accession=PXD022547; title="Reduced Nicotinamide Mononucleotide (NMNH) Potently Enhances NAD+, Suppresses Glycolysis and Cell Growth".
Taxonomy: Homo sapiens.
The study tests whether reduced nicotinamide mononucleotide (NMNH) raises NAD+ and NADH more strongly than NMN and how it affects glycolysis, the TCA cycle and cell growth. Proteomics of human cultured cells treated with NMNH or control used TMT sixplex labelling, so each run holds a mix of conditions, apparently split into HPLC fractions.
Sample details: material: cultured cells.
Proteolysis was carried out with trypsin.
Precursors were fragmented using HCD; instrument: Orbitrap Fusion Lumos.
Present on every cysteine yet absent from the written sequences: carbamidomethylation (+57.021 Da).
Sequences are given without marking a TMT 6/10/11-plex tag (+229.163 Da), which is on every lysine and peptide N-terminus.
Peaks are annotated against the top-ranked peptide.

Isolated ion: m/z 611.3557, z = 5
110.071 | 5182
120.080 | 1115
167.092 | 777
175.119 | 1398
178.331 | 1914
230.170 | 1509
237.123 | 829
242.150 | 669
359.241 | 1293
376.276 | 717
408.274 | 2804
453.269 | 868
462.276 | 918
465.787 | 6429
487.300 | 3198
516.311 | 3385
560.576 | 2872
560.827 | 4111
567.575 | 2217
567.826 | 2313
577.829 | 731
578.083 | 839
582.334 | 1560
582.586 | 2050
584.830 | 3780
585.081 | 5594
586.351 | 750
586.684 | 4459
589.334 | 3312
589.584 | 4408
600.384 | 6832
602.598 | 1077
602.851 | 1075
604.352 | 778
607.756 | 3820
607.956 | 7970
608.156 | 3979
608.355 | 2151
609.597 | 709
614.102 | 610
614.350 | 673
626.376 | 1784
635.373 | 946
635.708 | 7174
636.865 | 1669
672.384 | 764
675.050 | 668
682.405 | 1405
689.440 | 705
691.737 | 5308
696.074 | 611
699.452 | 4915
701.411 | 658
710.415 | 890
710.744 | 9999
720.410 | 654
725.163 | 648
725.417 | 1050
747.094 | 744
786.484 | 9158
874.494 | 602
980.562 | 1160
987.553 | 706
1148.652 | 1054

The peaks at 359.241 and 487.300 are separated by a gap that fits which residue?
For a gap of 128.059, the match is glutamine (Q), with residue mass 128.059.

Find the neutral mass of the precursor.
Computed: 3051.742 Da. Method: (m/z − 1.00728) × 5.

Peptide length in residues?
23 amino acid residues.

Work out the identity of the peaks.
- 110.071: immonium H
- 120.080: immonium F
- 175.119: y1
- 230.170: tag ion
- 242.150: int IQ
- 359.241: y3
- 408.274: b3++
- 453.269: y8-H2O++
- 462.276: y8++
- 465.787: b4++
- 487.300: y4
- 516.311: b5++
- 586.684: b11+++
- 600.384: y5
- 607.756: parent-H2O^5
- 607.956: parent-NH3^5
- 608.156: parent-NH3^5 isotope
- 608.355: b7++
- 635.708: b12+++
- 636.865: b8++
- 672.384: b9++
- 691.737: b14+++
- 699.452: y6
- 710.744: b15+++
- 786.484: y7
- 980.562: y9
- 1148.652: y11

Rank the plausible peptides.
#1 KLDDTPSGAGKFPAGHSVIQLAR, 99%

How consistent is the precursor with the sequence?
Expected m/z 611.3560; deviation -0.5 ppm.

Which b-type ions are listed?
b3, b4, b5, b7, b8, b9, b11, b12, b14 and b15.